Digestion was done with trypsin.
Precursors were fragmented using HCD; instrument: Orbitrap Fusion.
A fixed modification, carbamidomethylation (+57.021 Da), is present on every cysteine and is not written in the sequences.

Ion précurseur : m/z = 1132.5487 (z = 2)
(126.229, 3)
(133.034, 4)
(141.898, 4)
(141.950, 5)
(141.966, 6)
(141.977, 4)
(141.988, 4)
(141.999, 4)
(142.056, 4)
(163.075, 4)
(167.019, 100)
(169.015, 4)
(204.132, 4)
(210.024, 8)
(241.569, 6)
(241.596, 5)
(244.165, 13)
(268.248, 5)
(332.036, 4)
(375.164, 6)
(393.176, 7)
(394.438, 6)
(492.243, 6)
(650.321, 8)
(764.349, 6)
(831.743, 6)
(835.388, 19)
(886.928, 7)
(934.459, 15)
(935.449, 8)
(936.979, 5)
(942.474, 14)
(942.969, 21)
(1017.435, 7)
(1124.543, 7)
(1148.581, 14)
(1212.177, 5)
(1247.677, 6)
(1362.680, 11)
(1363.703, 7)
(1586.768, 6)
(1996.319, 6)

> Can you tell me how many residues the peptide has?
20 residues.

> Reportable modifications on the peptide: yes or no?
No.

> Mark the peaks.
764.349 [y7], 835.388 [y8], 934.459 [y9], 1148.581 [y11], 1362.680 [y13], 1586.768 [y15], 886.928 [y16^2+], 393.176 [b3], 492.243 [b4], 1017.435 [b8], 375.164 [b3-18]

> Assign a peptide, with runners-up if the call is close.
1. YTQVWSHDVTIVANSTEASR: almost certain, 99%

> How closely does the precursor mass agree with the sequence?
Calculated m/z 1132.5507 implies an error of -1.8 ppm.